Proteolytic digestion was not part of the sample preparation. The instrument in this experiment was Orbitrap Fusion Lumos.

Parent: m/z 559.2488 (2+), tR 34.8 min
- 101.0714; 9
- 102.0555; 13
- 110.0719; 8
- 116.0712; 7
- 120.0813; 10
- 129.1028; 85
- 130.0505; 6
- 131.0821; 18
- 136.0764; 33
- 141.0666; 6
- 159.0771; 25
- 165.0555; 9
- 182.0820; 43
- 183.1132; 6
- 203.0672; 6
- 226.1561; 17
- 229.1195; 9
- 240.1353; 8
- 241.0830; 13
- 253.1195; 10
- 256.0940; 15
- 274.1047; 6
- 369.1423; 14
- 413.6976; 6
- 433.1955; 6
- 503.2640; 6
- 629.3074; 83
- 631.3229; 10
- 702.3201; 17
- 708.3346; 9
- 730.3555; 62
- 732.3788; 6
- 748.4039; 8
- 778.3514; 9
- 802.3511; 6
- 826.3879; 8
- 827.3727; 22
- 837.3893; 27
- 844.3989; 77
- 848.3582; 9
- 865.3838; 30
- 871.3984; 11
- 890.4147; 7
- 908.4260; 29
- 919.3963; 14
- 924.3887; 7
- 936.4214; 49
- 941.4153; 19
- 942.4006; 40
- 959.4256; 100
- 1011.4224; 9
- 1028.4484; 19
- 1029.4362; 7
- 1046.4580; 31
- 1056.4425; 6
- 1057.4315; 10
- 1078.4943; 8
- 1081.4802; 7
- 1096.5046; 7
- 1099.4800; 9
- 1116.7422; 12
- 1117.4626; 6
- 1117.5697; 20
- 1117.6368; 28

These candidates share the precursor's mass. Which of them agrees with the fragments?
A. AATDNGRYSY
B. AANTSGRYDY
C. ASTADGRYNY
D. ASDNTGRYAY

Answer: D
How many b and y ions does each candidate match? 3 for A, 3 for B, 5 for C and 13 for D.

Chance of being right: 0.99
Explained peaks: {"131.0821": "a2", "136.0764": "Y immonium", "141.0666": "b2-H2O", "159.0771": "b2", "182.0820": "y1", "203.0672": "SD internal", "253.1195": "y2", "256.0940": "b3-H2O", "274.1047": "b3", "413.6976": "y7-H2O 2+", "433.1955": "b8 2+", "629.3074": "y5", "702.3201": "b7", "730.3555": "y6", "826.3879": "y7-H2O", "827.3727": "y7-NH3", "837.3893": "a8", "844.3989": "y7", "848.3582": "b8-NH3", "865.3838": "b8", "908.4260": "a9", "919.3963": "b9-NH3", "936.4214": "b9", "941.4153": "y8-H2O", "942.4006": "y8-NH3", "959.4256": "y8", "1028.4484": "y9-H2O", "1029.4362": "y9-NH3", "1046.4580": "y9"}